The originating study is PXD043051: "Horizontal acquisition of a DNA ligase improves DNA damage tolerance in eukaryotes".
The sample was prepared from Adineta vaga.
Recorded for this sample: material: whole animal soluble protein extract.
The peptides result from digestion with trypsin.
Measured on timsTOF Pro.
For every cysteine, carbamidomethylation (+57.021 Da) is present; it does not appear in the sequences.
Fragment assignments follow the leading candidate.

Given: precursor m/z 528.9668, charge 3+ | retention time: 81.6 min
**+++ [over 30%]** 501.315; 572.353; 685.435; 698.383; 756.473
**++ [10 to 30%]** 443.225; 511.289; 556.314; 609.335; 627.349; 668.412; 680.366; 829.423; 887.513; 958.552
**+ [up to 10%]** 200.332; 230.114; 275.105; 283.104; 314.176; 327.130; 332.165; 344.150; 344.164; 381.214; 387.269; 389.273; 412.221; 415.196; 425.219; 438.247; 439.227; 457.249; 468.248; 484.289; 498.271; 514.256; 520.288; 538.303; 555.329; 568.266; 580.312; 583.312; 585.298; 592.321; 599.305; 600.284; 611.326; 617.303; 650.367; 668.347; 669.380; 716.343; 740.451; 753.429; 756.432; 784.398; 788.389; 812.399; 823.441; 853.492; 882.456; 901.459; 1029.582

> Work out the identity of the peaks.
387.269,y3 +IVR
501.315,y4 +N
572.353,y5 +A
685.435,y6 +I
756.473,y7 +A
887.513,y8 +M
958.552,y9 +A
1029.582,y10 +A
230.114,b2 +TQ
443.225,b4 +NV
556.314,b5 +L
627.349,b6 +A
698.383,b7 +A
829.423,b8 +M
484.289,y4-NH3
555.329,y5-NH3
668.412,y6-NH3
327.130,b3-NH3
425.219,b4-H2O
538.303,b5-H2O
609.335,b6-H2O
680.366,b7-H2O
812.399,b8-NH3
882.456,b9-H2O

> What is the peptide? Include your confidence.
TQNVLAAMAIANIVR
Reliability: secure

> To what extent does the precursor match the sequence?
The calculated m/z comes out at 528.9679, for an error of -2.0 ppm.